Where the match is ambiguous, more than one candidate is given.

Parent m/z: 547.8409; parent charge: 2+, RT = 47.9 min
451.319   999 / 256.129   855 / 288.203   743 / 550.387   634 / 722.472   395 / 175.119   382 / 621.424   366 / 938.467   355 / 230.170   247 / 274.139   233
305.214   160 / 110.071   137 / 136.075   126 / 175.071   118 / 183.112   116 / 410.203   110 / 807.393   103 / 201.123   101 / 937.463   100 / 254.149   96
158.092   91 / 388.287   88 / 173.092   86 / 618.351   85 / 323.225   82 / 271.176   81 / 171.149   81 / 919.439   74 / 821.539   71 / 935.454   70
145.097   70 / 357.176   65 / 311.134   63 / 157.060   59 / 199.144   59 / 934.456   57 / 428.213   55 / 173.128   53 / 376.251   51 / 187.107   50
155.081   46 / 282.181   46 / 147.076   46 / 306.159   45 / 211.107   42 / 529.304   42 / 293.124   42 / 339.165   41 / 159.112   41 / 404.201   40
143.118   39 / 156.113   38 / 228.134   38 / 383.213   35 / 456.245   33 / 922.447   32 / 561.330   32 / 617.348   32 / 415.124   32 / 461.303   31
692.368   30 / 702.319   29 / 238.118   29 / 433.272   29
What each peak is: y1 +K[TMTpro] at 451.32; y2 +V at 550.39; y3 +A at 621.42; y4 +T at 722.47; y5 +V at 821.54; b2 +SS at 175.07; b3 +V at 274.14; b2-H2O at 157.06; b3-H2O at 256.13; b5-H2O at 456.25; a2 at 147.08; TA-CO internal at 145.10; TA-H2O internal at 155.08; SV-CO internal at 159.11; VV-CO internal at 171.15; TA internal at 173.09; VT-CO internal at 173.13; VT-H2O internal at 183.11; SV internal at 187.11; VV internal at 199.14; VT internal at 201.12; tag ion at 305.21
Plausible peptides:
1) SSVVTAVK[TMTpro] | 99%
Modified residues: a TMTpro tag on K8
Formula: C42[13C]7H88N10[15N]2O15
Theoretical neutral mass: 1093.6668 Da
Error: +0.4 ppm
Backbone bonds with an ion: 6 of 7
Protein match: Cullin-associated NEDD8-dissociated protein 1 (Cand1, Q6ZQ38)

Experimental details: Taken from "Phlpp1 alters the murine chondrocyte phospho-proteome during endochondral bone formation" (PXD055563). Material from Mus musculus was analysed. Conditions of this sample: material: chondrocytes; extract: total protein (unenriched); fraction: 10. For digestion, trypsin was used. Instrument used: Orbitrap Fusion Lumos.